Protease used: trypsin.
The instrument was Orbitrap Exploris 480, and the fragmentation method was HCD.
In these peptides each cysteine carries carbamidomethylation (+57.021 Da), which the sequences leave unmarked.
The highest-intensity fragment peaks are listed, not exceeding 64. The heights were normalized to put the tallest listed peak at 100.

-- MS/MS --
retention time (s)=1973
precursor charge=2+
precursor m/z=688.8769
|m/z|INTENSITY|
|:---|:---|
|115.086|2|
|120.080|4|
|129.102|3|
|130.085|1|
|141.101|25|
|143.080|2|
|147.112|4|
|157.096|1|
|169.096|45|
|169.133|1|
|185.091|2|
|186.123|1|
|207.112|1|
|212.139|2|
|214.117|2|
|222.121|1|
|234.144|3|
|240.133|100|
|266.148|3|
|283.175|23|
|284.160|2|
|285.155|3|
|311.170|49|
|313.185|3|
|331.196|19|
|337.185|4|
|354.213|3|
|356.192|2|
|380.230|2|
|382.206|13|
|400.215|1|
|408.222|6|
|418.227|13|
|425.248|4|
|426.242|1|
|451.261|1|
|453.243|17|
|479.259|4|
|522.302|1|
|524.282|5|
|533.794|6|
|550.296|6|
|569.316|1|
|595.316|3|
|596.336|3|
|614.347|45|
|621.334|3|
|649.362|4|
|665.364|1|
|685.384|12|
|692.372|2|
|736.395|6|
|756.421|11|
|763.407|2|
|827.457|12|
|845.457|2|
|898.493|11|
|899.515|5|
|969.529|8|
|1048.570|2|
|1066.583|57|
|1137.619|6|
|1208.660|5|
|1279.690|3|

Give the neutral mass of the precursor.
Subtract 1.00728 from the m/z and multiply the result by 2: 1375.739 Da.

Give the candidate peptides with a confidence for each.
PAAAPAAAAAPVSPSK (very high, 99%)

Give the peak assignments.
y1 +K 147.112 | y2 +S 234.144 | y3 +P 331.196 | y4 +S 418.227 | y6 +PV 614.347 | y7 +A 685.384 | y8 +A 756.421 | y9 +A 827.457 | y10 +A 898.493 | y11 +A 969.529 | y12 +P 1066.583 | y12²⁺ 533.794 | y13 +A 1137.619 | y13²⁺ 569.316 | y14 +A 1208.660 | y15 +A 1279.690 | b2 +PA 169.096 | b3 +A 240.133 | b4 +A 311.170 | b5 +P 408.222 | b6 +A 479.259 | b7 +A 550.296 | b8 +A 621.334 | b9 +A 692.372 | b10 +A 763.407 | y1-H2O 129.102 | y1-NH3 130.085 | y3-H2O 313.185 | y4-H2O 400.215 | y6-H2O 596.336 | y12-H2O 1048.570 | b3-H2O 222.121 | a2 141.101 | a3 212.139 | a4 283.175 | a5 380.230 | a6 451.261 | a7 522.302 | AA-CO internal 115.086 | AA internal 143.080 | SP-CO internal 157.096 | SP internal 185.091 | AAA internal 214.117 | PVS-H2O internal 266.148 | PVS internal 284.160 | AAAA internal 285.155 | PAAAA internal 382.206 | PAAAAA internal 453.243

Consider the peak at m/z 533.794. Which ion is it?
The m/z 533.794 peak is y12²⁺, meaning the last 12 residues (PAAAAAPVSPSK), charge 2+.

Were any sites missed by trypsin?
No missed cleavages.

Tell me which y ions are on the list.
y1, y2, y3, y4, y6, y7, y8, y9, y10, y11, y12, y13, y14 and y15.

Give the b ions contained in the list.
b2, b3, b4, b5, b6, b7, b8, b9 and b10.